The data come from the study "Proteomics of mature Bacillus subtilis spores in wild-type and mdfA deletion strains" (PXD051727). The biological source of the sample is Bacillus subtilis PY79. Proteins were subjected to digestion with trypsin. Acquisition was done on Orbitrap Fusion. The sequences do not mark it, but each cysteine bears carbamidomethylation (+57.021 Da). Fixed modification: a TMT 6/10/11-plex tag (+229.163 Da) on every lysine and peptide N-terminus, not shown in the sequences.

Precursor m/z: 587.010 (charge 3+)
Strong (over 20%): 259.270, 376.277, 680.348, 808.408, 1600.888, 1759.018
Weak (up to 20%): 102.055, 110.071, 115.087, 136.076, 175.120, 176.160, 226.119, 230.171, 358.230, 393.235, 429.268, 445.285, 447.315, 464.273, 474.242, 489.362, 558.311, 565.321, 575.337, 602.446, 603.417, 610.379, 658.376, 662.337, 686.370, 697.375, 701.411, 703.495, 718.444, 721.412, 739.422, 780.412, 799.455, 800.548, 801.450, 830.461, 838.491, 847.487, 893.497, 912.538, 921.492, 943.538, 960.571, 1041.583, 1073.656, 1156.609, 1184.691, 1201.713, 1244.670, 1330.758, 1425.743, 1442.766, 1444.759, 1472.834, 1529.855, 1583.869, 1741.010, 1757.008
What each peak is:
Imm-E 102.055
y(1) 175.120
cleaved tag 230.171
b(2) 358.230
b(3) 429.268
b(4) 558.311
y(3) 603.417
a(5) 658.376
b(5) 686.370
y(4) 718.444
b(6) 799.455
y(5)-NH3 830.461
y(5) 847.487
b(7) 912.538
y(6)-NH3 943.538
y(6) 960.571
b(8) 1041.583
y(7) 1073.656
b(9) 1156.609
y(8)-NH3 1184.691
y(8) 1201.713
y(9) 1330.758
y(11) 1472.834
p 1759.018
Shortlist:
1) GAAEQILEDAKR | 99%
PTMs: only the fixed ones | Intensity explained: 39% | Bonds covered: 10 of 11 | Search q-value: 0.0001 | From protein: Ribonuclease Y (rny, O31774) | Location: 38-49 | Taxon: Bacillus subtilis
Looks chimeric with: YATDQIVEYAK, 3+, precursor 587.00. Ions: y(1) 376.277, y(2) 447.315, b(2) 464.273, b(3) 565.321, y(3) 610.379, b(4) 680.348, y(4) 739.422, b(5) 808.408, y(5) 838.491, b(6) 921.492